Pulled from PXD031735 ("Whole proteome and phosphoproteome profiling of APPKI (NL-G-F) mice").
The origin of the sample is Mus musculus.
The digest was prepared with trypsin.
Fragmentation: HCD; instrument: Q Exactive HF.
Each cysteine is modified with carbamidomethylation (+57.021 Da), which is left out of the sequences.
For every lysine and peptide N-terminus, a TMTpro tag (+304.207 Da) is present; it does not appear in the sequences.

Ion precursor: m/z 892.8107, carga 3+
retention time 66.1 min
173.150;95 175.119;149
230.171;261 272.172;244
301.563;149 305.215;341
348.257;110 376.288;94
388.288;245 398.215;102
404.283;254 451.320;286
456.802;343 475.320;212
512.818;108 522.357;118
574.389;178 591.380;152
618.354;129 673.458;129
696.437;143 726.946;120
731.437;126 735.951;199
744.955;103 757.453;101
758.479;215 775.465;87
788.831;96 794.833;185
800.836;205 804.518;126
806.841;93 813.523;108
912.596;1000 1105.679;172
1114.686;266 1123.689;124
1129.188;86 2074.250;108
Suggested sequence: VAVVRT(ph)PPKS(ph)PSAS(ph)K
Probability: 0.75
Could also be: VAVVRT(ph)PPKSPS(ph)AS(ph)K (0.15); VAVVRT(ph)PPKS(ph)PS(ph)ASK (0.10)
The site of the modification is ambiguous.
Taxon: Mus musculus; Observed mass: 2675.410 Da
Identified fragments (best match): {"cleaved tag": 305.215, "a1": 376.288, "b1": 404.283, "y1": 451.320, "b6-H3PO4²⁺": 456.802, "b2": 475.320, "b3": 574.389, "y3-H3PO4": 591.380, "b4": 673.458, "y5-H3PO4": 775.465, "b6-H3PO4": 912.596}